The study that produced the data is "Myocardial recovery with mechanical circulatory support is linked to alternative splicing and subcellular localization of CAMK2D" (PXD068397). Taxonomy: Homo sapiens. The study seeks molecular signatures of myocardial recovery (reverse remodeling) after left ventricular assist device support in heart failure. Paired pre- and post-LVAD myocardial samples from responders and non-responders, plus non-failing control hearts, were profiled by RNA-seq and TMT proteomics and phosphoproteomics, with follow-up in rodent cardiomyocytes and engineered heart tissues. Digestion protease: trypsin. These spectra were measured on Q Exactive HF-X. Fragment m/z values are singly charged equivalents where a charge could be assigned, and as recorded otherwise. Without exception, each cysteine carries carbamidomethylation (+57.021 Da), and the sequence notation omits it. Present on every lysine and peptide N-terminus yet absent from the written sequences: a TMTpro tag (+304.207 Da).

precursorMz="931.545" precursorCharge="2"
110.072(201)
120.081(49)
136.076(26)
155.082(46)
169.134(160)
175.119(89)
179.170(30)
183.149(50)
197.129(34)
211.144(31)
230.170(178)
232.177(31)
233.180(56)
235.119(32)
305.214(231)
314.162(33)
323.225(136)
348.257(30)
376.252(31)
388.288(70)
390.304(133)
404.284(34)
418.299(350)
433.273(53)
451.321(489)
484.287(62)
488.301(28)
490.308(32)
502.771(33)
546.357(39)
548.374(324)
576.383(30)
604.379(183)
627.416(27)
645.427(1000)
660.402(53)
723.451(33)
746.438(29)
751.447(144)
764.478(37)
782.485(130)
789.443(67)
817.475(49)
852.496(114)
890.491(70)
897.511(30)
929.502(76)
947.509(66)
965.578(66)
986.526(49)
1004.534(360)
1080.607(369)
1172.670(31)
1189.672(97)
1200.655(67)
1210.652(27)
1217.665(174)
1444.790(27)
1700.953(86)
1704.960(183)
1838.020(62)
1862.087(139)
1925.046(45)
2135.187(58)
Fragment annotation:
y1 +K	451.321
y2 +P	548.374
y3 +P	645.427
y4 +H	782.485
y5 +D	897.511
y9	1444.790
b1 +L	418.299
b2 +W	604.379
b3 +F	751.447
b4 +T	852.496
b5 +L	965.578
b6 +D	1080.607
b7 +H	1217.665
y3-H2O	627.416
y4-H2O	764.478
a1	390.304
a2	576.383
a3	723.451
a7	1189.672
precursor	1862.087
int(HP)	235.119
immonium H	110.072
immonium F	120.081
cleaved tag	305.214
Hits: {"LWFTLDHPPK": "very strong"}
Modified residues: only the fixed ones; Elemental formula: C78[13C]14H138N16[15N]4O20; Share of listed intensity explained: 62%; Cleavages seen: 9 of 9; Taxon: Homo sapiens; Precursor neutral mass: 1861.075 Da